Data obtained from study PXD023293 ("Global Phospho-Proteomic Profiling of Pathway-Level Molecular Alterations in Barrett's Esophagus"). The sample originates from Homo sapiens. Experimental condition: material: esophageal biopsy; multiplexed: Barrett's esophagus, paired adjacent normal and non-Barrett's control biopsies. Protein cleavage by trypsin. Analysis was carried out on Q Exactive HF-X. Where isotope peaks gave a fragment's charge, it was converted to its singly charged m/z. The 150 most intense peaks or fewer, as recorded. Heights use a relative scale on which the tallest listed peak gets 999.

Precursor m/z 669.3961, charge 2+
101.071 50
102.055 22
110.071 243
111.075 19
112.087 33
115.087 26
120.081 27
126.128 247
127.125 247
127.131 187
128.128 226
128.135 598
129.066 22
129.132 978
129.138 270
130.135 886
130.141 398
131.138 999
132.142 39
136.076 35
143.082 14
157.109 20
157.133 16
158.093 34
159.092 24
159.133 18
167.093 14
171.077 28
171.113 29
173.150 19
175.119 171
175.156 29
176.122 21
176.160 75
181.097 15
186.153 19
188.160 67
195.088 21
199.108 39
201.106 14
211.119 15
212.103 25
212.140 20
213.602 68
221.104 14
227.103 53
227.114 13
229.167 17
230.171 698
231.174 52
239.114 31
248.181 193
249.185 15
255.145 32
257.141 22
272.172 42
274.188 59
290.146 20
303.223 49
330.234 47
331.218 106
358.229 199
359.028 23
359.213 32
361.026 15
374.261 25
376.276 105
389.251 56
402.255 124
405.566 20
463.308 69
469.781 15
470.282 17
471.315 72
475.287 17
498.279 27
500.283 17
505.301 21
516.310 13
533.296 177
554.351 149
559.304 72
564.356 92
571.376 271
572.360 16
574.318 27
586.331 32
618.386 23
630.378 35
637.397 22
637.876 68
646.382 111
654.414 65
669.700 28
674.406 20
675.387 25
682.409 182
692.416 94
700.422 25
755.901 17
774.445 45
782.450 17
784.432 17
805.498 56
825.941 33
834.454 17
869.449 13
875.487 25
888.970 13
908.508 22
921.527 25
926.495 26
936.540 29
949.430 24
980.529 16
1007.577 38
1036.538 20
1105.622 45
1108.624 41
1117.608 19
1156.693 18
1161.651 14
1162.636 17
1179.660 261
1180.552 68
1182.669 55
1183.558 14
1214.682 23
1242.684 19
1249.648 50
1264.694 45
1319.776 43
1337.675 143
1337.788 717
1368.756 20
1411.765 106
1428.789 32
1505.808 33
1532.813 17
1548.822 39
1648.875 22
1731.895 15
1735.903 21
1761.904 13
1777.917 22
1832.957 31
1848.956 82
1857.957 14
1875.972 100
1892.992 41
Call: (tmt)-TAMIQTSK(tmt)
Confidence: confident, 99%
Other candidates: none
Calculated mass: 1336.7790 Da
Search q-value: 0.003
Protein: Keratin, type I cytoskeletal 13 (KRT13, P13646)
Protein's organism: Homo sapiens
Precursor neutral mass: 1336.778 Da
Stretches of unproven order: none
Peaks accounted for:
y(1)+	376.276
y(2)+	463.308
y(3)+	564.356
y(4)+	692.416
y(5)+	805.498
y(6)+	936.540
y(7)+	1007.577
b(1)+	331.218
b(2)+	402.255
b(3)+	533.296
b(4)+	646.382
b(5)+	774.445
b(6)+	875.487
y(4)-H2O+	674.406
y(4)-NH3+	675.387
a(1)+	303.223
a(2)+	374.261
a(3)+	505.301
a(4)+	618.386
p+	1337.788
Q immonium	101.071
cleaved tag	230.171
reporter	126.128
reporter	127.125
reporter	127.131
reporter	128.128
reporter	128.135
reporter	129.132
reporter	129.138
reporter	130.135
reporter	130.141
reporter	131.138
reporter M+1	132.142
cleaved tag M+1	231.174